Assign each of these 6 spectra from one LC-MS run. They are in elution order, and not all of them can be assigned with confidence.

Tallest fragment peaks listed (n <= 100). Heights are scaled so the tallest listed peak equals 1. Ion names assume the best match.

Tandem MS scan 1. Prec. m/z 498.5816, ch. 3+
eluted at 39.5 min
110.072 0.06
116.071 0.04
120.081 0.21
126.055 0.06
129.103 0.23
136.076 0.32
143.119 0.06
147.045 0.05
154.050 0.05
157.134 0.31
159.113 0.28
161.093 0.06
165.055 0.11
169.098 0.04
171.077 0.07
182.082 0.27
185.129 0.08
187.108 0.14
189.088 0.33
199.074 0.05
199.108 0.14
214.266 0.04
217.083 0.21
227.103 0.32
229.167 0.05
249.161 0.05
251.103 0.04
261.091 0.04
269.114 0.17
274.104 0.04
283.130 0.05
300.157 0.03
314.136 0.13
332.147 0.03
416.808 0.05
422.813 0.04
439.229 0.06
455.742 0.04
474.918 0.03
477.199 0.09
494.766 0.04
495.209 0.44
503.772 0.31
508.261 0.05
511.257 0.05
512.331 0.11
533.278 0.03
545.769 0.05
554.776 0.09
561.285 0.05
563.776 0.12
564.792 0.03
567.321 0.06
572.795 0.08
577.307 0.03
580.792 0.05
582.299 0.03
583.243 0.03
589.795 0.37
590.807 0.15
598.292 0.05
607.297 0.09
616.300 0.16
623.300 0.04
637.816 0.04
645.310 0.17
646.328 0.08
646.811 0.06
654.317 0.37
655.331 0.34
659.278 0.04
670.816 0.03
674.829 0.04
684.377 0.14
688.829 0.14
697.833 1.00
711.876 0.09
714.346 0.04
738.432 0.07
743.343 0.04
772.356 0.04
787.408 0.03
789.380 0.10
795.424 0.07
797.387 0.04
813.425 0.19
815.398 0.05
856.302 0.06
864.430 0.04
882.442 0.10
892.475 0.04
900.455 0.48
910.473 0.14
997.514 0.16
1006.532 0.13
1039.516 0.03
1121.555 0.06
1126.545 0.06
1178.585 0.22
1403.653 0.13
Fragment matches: {"136.076": "Imm-Y", "159.113": "a2", "169.098": "b2-H2O", "182.082": "y1", "187.108": "b2", "189.088": "internal SE-CO", "199.074": "internal SE-H2O", "199.108": "internal PE-CO", "217.083": "internal SE", "227.103": "internal PE", "251.103": "y2-H2O", "269.114": "y2", "274.104": "internal SEG", "314.136": "internal PES", "477.199": "y4-H2O", "494.766": "y9-H2O(2+)", "495.209": "y4", "503.772": "y9(2+)", "561.285": "y10(2+)", "580.792": "y11-H2O(2+)", "589.795": "y11(2+)", "623.300": "y5", "645.310": "y12-H2O(2+)", "654.317": "y12(2+)", "688.829": "y13-H2O(2+)", "697.833": "y13(2+)", "1006.532": "y9", "1121.555": "y10", "1178.585": "y11"}
First choice: VSEGDGGRLKPESY
Chance of being right: 0.99
Molecular formula: C63H100N18O24; From protein: Programmed cell death protein 4 (PDCD4, Q53EL6); Organism: Homo sapiens; Stretches of unproven order: G6-L9, P11-E12

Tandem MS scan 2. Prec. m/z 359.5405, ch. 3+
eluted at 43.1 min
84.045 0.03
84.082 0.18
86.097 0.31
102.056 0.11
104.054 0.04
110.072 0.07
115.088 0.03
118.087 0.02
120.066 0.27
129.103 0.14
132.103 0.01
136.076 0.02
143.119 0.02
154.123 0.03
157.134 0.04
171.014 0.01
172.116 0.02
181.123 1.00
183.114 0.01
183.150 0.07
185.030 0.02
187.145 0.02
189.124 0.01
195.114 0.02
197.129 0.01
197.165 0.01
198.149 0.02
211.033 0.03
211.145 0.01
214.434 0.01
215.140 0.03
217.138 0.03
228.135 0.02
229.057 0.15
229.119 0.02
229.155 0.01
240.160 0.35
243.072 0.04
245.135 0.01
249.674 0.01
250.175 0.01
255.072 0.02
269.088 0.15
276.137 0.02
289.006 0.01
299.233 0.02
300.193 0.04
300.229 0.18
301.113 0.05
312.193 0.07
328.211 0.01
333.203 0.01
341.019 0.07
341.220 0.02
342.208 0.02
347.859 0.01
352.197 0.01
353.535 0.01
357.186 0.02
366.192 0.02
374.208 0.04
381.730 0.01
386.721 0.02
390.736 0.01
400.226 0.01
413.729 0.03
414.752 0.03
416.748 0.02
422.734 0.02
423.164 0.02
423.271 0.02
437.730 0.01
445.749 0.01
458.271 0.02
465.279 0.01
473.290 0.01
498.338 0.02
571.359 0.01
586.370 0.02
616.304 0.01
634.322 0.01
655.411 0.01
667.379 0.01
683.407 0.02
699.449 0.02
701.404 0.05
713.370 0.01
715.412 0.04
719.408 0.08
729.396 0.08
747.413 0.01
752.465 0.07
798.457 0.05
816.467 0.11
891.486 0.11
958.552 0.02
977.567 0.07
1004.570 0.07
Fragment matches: none
First choice: not identified

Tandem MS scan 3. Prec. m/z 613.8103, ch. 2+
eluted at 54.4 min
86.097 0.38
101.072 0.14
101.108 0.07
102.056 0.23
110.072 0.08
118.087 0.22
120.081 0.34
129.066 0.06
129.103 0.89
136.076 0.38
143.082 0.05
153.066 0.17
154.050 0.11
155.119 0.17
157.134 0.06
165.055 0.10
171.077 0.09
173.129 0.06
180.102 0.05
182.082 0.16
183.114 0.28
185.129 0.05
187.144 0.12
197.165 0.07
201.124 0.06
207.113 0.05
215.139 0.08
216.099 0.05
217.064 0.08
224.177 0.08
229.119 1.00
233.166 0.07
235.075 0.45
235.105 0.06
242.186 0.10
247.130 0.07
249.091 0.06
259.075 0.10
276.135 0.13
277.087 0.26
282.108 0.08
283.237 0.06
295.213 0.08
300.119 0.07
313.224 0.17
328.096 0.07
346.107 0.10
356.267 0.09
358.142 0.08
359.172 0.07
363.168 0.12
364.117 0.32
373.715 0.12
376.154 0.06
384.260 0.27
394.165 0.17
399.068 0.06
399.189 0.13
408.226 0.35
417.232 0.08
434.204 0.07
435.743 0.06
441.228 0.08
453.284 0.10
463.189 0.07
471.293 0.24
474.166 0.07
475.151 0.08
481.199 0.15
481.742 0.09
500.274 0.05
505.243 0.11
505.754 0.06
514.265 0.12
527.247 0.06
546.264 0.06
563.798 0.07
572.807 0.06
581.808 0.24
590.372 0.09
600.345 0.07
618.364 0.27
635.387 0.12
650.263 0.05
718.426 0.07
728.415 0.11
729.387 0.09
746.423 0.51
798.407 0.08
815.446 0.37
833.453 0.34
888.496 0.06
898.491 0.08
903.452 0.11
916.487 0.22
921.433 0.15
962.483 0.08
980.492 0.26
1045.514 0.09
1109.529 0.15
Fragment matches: {"86.097": "Imm-L/I", "101.072": "Imm-Q", "101.108": "a1", "102.056": "Imm-E", "118.087": "y1", "120.081": "Imm-F", "143.082": "internal AA", "157.134": "internal LA-CO", "185.129": "internal LA", "216.099": "internal QS", "217.064": "internal SM[Oxidation]-H2O", "224.177": "b2-H2O", "229.119": "y2-H2O", "235.075": "internal SM[Oxidation]", "242.186": "b2", "247.130": "y2", "249.091": "internal M[Oxidation]E-CO", "259.075": "internal M[Oxidation]E-H2O", "276.135": "internal FQ", "277.087": "internal M[Oxidation]E", "295.213": "b3-H2O", "313.224": "b3", "346.107": "internal SM[Oxidation]E-H2O", "356.267": "a4", "363.168": "internal SFQ", "364.117": "internal SM[Oxidation]E", "373.715": "b7(2+)", "376.154": "y3-H2O", "384.260": "b4", "394.165": "y3", "408.226": "b8-H2O(2+)", "417.232": "b8(2+)", "434.204": "internal ASFQ", "453.284": "b5-H2O", "463.189": "y4-H2O", "471.293": "b5", "481.199": "y4", "481.742": "b9-H2O(2+)", "546.264": "b10-H2O(2+)", "581.808": "parent-CH4SO(2+)", "590.372": "a6", "618.364": "b6", "718.426": "a7", "728.415": "b7-H2O", "729.387": "b7-NH3", "746.423": "b7", "815.446": "b8-H2O", "833.453": "b8", "916.487": "b9-CH4SO", "921.433": "y9-CH4SO", "962.483": "b9-H2O", "980.492": "b9", "1109.529": "b10"}
First choice: KLAASFQSM[Oxidation]EV
Chance of being right: 0.99
Molecular formula: C53H87N13O18S; Stretches of unproven order: K1-L2

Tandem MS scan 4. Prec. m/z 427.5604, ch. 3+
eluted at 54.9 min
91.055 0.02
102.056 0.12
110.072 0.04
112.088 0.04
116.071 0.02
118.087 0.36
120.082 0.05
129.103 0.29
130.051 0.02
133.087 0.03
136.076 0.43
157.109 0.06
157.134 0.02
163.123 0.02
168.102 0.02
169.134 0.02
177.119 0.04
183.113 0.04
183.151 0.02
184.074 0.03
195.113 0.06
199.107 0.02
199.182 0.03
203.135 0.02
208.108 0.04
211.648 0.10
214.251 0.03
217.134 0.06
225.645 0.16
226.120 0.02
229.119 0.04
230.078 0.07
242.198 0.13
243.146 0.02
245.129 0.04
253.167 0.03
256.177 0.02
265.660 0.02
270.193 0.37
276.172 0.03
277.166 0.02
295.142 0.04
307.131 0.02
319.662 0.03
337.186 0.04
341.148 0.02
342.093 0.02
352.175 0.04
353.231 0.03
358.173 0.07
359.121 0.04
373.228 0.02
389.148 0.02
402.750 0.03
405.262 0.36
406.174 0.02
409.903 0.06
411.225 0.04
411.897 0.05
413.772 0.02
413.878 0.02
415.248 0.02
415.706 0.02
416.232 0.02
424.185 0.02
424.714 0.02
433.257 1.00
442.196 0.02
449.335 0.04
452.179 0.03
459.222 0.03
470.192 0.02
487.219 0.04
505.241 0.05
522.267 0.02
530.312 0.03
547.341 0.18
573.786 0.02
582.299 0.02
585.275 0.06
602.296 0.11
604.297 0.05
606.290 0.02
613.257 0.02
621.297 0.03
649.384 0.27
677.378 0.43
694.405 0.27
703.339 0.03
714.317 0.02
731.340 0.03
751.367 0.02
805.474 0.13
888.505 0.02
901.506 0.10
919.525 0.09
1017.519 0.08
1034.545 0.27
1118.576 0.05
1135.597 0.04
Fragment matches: {"102.056": "Imm-E", "112.088": "Imm-R-NH3", "118.087": "y1", "120.082": "Imm-F", "136.076": "Imm-Y", "217.134": "b3(2+)", "229.119": "y2-H2O", "230.078": "internal ND", "242.198": "a2", "243.146": "internal KN", "245.129": "internal PF", "253.167": "b2-NH3", "265.660": "b4(2+)", "270.193": "b2", "276.172": "internal FK", "358.173": "internal KND", "359.121": "internal NDE", "373.228": "internal PFK", "405.262": "a3", "415.248": "b3-H2O", "415.706": "y7-H2O(2+)", "416.232": "b3-NH3", "424.714": "y7(2+)", "433.257": "b3", "487.219": "internal KNDE", "505.241": "internal FKND", "530.312": "b4", "573.786": "b9-NH3(2+)", "582.299": "b9(2+)", "602.296": "internal PFKND", "604.297": "y5", "649.384": "a5", "677.378": "b5", "731.340": "internal PFKNDE", "751.367": "y6", "805.474": "b6", "901.506": "b7-H2O", "919.525": "b7", "1017.519": "b8-NH3", "1034.545": "b8"}
First choice: RLYPFKNDEV
Chance of being right: 0.99
Molecular formula: C59H89N15O17; From protein: Smad nuclear-interacting protein 1 (SNIP1, Q8TAD8); Organism: Homo sapiens; Stretches of unproven order: R1-L2

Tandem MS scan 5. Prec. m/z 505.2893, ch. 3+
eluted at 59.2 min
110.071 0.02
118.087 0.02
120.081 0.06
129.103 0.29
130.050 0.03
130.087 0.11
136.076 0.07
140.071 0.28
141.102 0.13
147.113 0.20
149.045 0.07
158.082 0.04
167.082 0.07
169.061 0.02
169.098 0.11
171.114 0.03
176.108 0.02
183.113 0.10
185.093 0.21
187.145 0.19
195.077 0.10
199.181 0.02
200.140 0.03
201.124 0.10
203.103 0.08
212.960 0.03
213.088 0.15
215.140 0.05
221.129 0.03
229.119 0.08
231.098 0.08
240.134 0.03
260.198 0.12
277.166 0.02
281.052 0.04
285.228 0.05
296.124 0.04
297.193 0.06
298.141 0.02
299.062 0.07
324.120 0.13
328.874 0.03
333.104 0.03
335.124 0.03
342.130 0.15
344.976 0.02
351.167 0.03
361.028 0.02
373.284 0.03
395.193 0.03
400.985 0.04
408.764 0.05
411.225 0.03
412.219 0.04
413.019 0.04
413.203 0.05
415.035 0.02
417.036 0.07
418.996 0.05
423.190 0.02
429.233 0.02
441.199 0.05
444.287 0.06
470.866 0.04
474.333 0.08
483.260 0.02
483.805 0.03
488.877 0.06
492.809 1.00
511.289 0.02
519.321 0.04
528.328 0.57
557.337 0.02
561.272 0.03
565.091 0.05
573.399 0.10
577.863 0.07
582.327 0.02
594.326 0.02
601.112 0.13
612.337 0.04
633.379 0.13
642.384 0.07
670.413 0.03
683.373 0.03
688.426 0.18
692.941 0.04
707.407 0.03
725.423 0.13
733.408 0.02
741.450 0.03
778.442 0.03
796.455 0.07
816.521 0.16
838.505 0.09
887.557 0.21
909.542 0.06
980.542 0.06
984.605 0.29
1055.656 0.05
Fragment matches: {"129.103": "y1-H2O", "130.087": "y1-NH3", "141.102": "internal AP-CO", "147.113": "y1", "169.098": "internal AP", "171.114": "internal VA", "183.113": "internal VT-H2O", "187.145": "y3(2+)", "200.140": "internal AK", "201.124": "internal VT", "203.103": "a2", "213.088": "b2-H2O", "215.140": "internal TL", "229.119": "internal EV", "231.098": "b2", "240.134": "internal APA", "260.198": "y2", "297.193": "internal PAK", "342.130": "b3-H2O", "373.284": "y3", "408.764": "y7(2+)", "412.219": "internal PAKD", "429.233": "internal DVTL", "441.199": "b4-H2O", "444.287": "y8(2+)", "474.333": "y4", "483.805": "y9-H2O(2+)", "492.809": "y9(2+)", "511.289": "internal PAKDV", "519.321": "y10-H2O(2+)", "528.328": "y10(2+)", "573.399": "y5", "577.863": "y11(2+)", "612.337": "internal PAKDVT", "633.379": "y12-H2O(2+)", "642.384": "y12(2+)", "670.413": "y6-H2O", "688.426": "y6", "816.521": "y7", "887.557": "y8", "984.605": "y9", "1055.656": "y10"}
First choice: ETEVAPAKDVTLLK
Chance of being right: 0.99
Molecular formula: C67H116N16O23; From protein: Microtubule-associated protein 4 (MAP4, P27816); Organism: Homo sapiens; Stretches of unproven order: E1-T2

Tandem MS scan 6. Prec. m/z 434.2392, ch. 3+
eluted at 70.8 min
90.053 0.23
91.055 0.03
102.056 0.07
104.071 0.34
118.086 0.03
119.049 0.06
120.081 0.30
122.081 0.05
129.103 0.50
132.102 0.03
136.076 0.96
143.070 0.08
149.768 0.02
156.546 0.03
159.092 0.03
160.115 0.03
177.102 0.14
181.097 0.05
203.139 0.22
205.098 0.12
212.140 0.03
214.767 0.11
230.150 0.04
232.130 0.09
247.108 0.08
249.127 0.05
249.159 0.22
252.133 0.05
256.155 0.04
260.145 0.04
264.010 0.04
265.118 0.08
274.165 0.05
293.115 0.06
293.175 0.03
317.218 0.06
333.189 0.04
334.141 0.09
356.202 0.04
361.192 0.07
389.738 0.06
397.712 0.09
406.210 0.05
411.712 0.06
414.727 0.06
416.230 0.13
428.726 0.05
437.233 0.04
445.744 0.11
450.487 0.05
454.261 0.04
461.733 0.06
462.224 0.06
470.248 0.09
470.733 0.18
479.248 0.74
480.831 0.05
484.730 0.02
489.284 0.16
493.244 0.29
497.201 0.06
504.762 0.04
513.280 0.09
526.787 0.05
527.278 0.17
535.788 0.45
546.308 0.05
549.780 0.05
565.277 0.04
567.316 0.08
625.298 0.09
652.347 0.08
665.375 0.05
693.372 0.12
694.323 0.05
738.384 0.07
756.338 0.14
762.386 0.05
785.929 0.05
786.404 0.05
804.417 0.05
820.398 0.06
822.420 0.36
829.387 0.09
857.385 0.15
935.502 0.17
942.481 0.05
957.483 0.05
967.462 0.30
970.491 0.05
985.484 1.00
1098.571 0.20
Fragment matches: {"102.056": "Imm-E", "120.081": "Imm-F", "136.076": "Imm-Y", "181.097": "b3(2+)", "203.139": "y2", "212.140": "b2-H2O", "230.150": "b2", "334.141": "internal GFE", "361.192": "b3", "411.712": "b7(2+)", "484.730": "b8-NH3(2+)", "489.284": "b4", "493.244": "b8(2+)", "497.201": "internal GFEY", "527.278": "y9-H2O(2+)", "546.308": "b5", "549.780": "b9(2+)", "693.372": "b6", "804.417": "b7-H2O", "822.420": "b7", "957.483": "a8", "967.462": "b8-H2O", "985.484": "b8", "1098.571": "b9"}
First choice: KTMKGFEYILA
Chance of being right: 0.99
Molecular formula: C61H97N13O16S; From protein: PRELI domain-containing protein 1, mitochondrial (PRELID1, Q9Y255); Organism: Homo sapiens; Stretches of unproven order: K1-T2, L10-A11

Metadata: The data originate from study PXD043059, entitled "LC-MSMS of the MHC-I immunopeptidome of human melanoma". The sample analysed here came from Homo sapiens. There was no protease digestion in this experiment. The mass spectrometer used for acquisition was orbitrap.